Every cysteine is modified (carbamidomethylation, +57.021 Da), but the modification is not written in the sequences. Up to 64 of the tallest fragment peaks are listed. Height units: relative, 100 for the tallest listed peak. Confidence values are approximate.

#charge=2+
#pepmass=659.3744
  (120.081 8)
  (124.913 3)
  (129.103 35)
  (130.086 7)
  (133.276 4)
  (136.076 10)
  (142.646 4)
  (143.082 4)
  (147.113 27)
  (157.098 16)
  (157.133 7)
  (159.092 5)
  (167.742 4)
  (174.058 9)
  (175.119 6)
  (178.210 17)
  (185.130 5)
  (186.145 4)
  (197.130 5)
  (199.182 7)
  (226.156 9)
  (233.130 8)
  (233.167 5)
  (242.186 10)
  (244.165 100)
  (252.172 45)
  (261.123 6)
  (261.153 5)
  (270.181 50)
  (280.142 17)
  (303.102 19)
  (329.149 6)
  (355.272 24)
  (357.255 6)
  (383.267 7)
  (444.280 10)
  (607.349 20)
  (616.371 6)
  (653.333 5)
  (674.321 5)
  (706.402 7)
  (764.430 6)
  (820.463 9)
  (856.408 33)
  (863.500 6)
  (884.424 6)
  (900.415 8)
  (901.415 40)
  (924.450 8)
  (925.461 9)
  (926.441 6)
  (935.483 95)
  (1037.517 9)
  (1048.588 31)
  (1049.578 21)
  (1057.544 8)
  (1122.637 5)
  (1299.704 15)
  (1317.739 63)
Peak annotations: y1 147.113; y2 244.165; y3 357.255; y4 444.280; y5 607.349; y6 706.402; y7 820.463; y8 935.483; y9 1048.588; b1 157.098; b2 270.181; b3 383.267; y1-NH3 130.086; y2-H2O 226.156; b2-H2O 252.172; b9-NH3 1057.544; a1 129.103; a2 242.186; a3 355.272; precursor 1317.739; Imm-Y 136.076
Candidate: (+27.99)-KLIDNVYSLPK - 0.85
PTMs: formylation on the N-terminus; Formula: C61H100N14O18; Share of listed intensity explained: 63%; Bonds covered: 10 of 10; Protein match: glutathione transferase (LOC113497263, A0A7E5VWQ0); Taxon: Trichoplusia ni; Observed mass: 1316.734 Da; Residues whose order the peaks leave open: none

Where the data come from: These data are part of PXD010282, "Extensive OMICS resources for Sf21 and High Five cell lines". Species in the dataset: Spodoptera frugiperda and Trichoplusia ni. Recorded for this sample: strain: High Five; material: cells; extract: tryptic peptides, high pH reversed-phase prefractionated; method: MaxQuant Andromeda peak list, HCD FTMS. For digestion, trypsin was used. These are deconvoluted peaks, so an ion of higher charge, the precursor included, can appear at its 1+ m/z.